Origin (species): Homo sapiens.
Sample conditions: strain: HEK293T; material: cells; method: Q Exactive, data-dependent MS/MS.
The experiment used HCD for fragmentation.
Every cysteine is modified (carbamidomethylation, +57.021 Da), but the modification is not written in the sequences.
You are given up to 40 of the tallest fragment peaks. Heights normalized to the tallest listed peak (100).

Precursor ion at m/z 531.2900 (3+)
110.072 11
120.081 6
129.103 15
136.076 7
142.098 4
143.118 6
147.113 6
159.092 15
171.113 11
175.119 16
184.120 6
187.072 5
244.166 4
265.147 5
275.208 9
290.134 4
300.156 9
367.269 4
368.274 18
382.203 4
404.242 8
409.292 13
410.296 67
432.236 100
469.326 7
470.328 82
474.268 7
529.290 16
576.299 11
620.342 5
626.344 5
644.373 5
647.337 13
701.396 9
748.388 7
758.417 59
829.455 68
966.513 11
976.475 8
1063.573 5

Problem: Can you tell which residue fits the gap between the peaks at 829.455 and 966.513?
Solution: Subtraction gives 137.058, which matches the residue mass of histidine (H) (137.059).

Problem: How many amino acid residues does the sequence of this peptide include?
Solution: Peptide length = 16 residues.

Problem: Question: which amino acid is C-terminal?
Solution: Arginine [R].

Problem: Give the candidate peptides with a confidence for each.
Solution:
* RFGAPPHAGGGIGLER: 0.99

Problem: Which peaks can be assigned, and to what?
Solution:
110.072  imm. H
120.081  imm. F
143.118  GI-CO internal
171.113  GI internal
175.119  y1
265.147  b5^2
300.156  GLE internal
382.203  b7^2
404.242  a4
432.236  b4
474.268  y4
529.290  b5
626.344  b6
644.373  y6
701.396  y7
758.417  y8
829.455  y9
966.513  y10
1063.573  y11